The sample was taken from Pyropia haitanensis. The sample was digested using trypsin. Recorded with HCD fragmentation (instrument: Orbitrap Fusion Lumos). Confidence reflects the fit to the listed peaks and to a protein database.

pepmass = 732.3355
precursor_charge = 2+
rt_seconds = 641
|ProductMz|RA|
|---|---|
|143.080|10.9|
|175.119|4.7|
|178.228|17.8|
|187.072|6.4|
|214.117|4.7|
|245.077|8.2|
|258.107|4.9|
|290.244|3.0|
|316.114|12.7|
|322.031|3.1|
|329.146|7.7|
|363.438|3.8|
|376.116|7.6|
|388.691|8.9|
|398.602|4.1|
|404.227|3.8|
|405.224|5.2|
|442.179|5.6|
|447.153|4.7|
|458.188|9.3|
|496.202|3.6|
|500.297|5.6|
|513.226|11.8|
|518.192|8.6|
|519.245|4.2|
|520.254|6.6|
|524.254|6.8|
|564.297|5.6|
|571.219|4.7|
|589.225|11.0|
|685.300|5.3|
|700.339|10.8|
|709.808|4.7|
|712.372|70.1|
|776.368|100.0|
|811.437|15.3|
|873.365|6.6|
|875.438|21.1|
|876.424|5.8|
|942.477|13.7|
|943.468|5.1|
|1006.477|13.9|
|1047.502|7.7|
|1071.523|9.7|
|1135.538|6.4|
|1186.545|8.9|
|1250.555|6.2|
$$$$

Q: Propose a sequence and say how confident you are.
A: AAADEMVPDM[Oxidation]NKR (confident, 99%)

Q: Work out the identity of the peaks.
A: [(776.37, "y(6)"), (712.37, "y(6)-CH4SO"), (875.44, "y(7)"), (811.44, "y(7)-CH4SO"), (1006.48, "y(8)"), (942.48, "y(8)-CH4SO"), (316.11, "internal ADE"), (589.23, "b(6)"), (143.08, "b(2)"), (1071.52, "y(9)-CH4SO"), (458.19, "b(5)"), (1186.55, "y(10)-CH4SO"), (388.69, "y(6)++"), (245.08, "internal DE"), (329.15, "b(4)"), (376.12, "internal DEM"), (187.07, "internal AD"), (1135.54, "y(9)"), (1250.56, "y(10)"), (564.30, "y(4)"), (258.11, "internal AAD"), (571.22, "b(6)-H2O"), (447.15, "internal ADEM"), (214.12, "b(3)"), (175.12, "y(1)")]